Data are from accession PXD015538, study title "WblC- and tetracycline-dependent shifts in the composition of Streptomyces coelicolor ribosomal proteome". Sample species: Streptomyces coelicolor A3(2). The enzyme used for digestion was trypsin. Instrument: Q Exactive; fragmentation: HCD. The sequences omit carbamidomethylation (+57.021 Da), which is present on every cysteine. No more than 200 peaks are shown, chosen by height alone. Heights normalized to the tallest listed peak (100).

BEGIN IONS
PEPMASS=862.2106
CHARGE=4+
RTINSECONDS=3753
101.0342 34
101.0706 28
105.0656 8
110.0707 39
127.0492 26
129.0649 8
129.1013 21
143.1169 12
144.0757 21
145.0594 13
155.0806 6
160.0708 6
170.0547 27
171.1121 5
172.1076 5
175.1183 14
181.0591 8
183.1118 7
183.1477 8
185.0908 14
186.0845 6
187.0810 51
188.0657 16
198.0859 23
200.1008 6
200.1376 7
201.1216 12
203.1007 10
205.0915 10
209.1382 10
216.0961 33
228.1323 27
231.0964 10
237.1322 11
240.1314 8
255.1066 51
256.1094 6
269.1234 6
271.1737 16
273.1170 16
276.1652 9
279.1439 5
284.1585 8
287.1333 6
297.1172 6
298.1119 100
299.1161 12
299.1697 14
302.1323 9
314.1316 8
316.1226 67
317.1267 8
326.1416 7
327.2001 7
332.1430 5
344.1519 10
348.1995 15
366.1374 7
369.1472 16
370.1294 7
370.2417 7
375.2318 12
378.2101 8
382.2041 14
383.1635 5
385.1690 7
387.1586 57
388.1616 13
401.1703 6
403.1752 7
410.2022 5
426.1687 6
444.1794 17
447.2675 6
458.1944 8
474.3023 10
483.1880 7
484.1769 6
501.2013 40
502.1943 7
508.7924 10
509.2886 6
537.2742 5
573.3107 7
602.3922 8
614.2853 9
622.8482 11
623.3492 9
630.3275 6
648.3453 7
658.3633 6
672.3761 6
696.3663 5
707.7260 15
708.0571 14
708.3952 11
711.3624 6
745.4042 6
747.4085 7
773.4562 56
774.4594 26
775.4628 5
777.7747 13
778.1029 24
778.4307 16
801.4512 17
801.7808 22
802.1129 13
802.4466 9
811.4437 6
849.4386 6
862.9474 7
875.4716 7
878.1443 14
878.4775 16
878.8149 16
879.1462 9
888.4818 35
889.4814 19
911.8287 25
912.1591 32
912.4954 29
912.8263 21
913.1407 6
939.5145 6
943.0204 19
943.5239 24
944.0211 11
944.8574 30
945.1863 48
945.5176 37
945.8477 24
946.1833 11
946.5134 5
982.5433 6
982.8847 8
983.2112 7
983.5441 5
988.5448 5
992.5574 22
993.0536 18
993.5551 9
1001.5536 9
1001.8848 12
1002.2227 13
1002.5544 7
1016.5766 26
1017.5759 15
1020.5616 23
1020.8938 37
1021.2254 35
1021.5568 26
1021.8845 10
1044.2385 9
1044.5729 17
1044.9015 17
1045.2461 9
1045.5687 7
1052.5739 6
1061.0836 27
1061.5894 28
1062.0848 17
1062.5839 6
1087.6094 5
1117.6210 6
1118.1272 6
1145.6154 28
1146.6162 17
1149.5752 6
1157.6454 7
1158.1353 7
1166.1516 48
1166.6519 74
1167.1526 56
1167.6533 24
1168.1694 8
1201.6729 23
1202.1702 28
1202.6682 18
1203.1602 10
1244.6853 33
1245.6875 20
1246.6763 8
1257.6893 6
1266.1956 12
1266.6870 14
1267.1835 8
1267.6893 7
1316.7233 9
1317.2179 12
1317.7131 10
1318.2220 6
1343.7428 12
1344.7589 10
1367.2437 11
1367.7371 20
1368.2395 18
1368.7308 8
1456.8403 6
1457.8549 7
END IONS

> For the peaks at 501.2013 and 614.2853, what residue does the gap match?
Difference 113.0840, in line with leucine or isoleucine (L/I) (residue mass 113.0841).

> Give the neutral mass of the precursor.
3444.813 Da, found by subtracting 1.00728 from the m/z and multiplying the difference by 4.

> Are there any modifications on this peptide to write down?
Yes, as follows: carbamylation on the N-terminus.

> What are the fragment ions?
175.1183 -> y1 +R | 276.1652 -> y2 +T | 375.2318 -> y3 +V | 474.3023 -> y4 +V | 602.3922 -> y5 +K | 773.4562 -> y7 +GN | 888.4818 -> y8 +D | 1016.5766 -> y9 +K | 508.7924 -> y9^2 | 1145.6154 -> y10 +E | 573.3107 -> y10^2 | 1244.6853 -> y11 +V | 622.8482 -> y11^2 | 1343.7428 -> y12 +V | 672.3761 -> y12^2 | 1456.8403 -> y13 +L | 943.0204 -> y17^2 | 992.5574 -> y18^2 +V | 1061.0836 -> y19^2 +H | 707.7260 -> y19^3 | 1117.6210 -> y20^2 +I | 1166.1516 -> y21^2 +P | 777.7747 -> y21^3 | 1201.6729 -> y22^2 +A | 801.4512 -> y22^3 | 1266.1956 -> y23^2 +E | 1316.7233 -> y24^2 +T | 878.1443 -> y24^3 | 1367.2437 -> y25^2 +T | 911.8287 -> y25^3 | 944.8574 -> y26^3 +V | 982.5433 -> y27^3 +I | 1001.5536 -> y28^3 +G | 1020.5616 -> y29^3 +G | 1044.2385 -> y30^3 +A | 101.0342 -> b1 +[Carbamyl]-G | 188.0657 -> b2 +S | 316.1226 -> b3 +Q | 387.1586 -> b4 +A | 444.1794 -> b5 +G | 501.2013 -> b6 +G | 614.2853 -> b7 +I | 1052.5739 -> y19-17^2 | 1157.6454 -> y21-17^2 | 1257.6893 -> y23-17^2 | 170.0547 -> b2-18 | 298.1119 -> b3-18 | 369.1472 -> b4-18 | 370.1294 -> b4-17 | 426.1687 -> b5-18 | 483.1880 -> b6-18 | 484.1769 -> b6-17 | 160.0708 -> a2 | 129.0649 -> internal AG | 143.1169 -> internal GI-28 | 171.1121 -> internal GI | 172.1076 -> internal QA-28 | 183.1118 -> internal VT-18 | 185.0908 -> internal TT-18 | 186.0845 -> internal AGG | 198.0859 -> internal SQ-18 | 200.1008 -> internal QA | 200.1376 -> internal VQ-28 | 201.1216 -> internal VT | 203.1007 -> internal TT | 209.1382 -> internal HV-28 | 216.0961 -> internal SQ | 228.1323 -> internal VQ | 231.0964 -> internal TE | 237.1322 -> internal HV | 269.1234 -> internal SQA-18 | 287.1333 -> internal SQA | 299.1697 -> internal AGGI | 302.1323 -> internal TEA | 314.1316 -> internal TTE-18 | 327.2001 -> internal GGIV | 332.1430 -> internal TTE | 344.1519 -> internal SQAG | 348.1995 -> internal PIH | 447.2675 -> internal PIHV | 648.3453 -> internal PIHVSN | 101.0706 -> Imm-Q | 110.0707 -> Imm-H | 299.1161 -> b3-18 13C | 317.1267 -> b3 13C | 388.1616 -> b4 13C | 623.3492 -> y11^2 13C | 708.0571 -> y19^3 13C | 708.3952 -> y19^3 13C2 | 774.4594 -> y7 13C | 775.4628 -> y7 13C2 | 778.1029 -> y21^3 13C | 778.4307 -> y21^3 13C2 | 801.7808 -> y22^3 13C | 802.1129 -> y22^3 13C2 | 802.4466 -> y22^3 13C3 | 878.4775 -> y24^3 13C | 878.8149 -> y24^3 13C2 | 879.1462 -> y24^3 13C3 | 889.4814 -> y8 13C | 912.1591 -> y25^3 13C | 912.4954 -> y25^3 13C2 | 912.8263 -> y25^3 13C3 | 943.5239 -> y17^2 13C | 944.0211 -> y17^2 13C2 | 945.1863 -> y26^3 13C | 945.5176 -> y26^3 13C2 | 945.8477 -> y26^3 13C3 | 982.8847 -> y27^3 13C | 983.2112 -> y27^3 13C2 | 983.5441 -> y27^3 13C3 | 993.0536 -> y18^2 13C | 993.5551 -> y18^2 13C2 | 1001.8848 -> y28^3 13C | 1002.2227 -> y28^3 13C2 | 1002.5544 -> y28^3 13C3 | 1017.5759 -> y9 13C | 1020.8938 -> y29^3 13C | 1021.2254 -> y29^3 13C2 | 1021.5568 -> y29^3 13C3 | 1044.5729 -> y30^3 13C | 1044.9015 -> y30^3 13C2 | 1061.5894 -> y19^2 13C | 1062.0848 -> y19^2 13C2 | 1062.5839 -> y19^2 13C3 | 1118.1272 -> y20^2 13C | 1146.6162 -> y10 13C | 1166.6519 -> y21^2 13C | 1167.1526 -> y21^2 13C2 | 1167.6533 -> y21^2 13C3 | 1202.1702 -> y22^2 13C | 1202.6682 -> y22^2 13C2 | 1203.1602 -> y22^2 13C3 | 1245.6875 -> y11 13C | 1266.6870 -> y23^2 13C | 1267.1835 -> y23^2 13C2 | 1267.6893 -> y23^2 13C3 | 1317.2179 -> y24^2 13C | 1317.7131 -> y24^2 13C2 | 1318.2220 -> y24^2 13C3 | 1367.7371 -> y25^2 13C | 1368.2395 -> y25^2 13C2 | 1368.7308 -> y25^2 13C3 | 1457.8549 -> y13 13C

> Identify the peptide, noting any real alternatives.
#1 [Carbamyl]-GSQAGGIVTTEAPIHVSNVQLVVEKDGNKVVTR | 0.90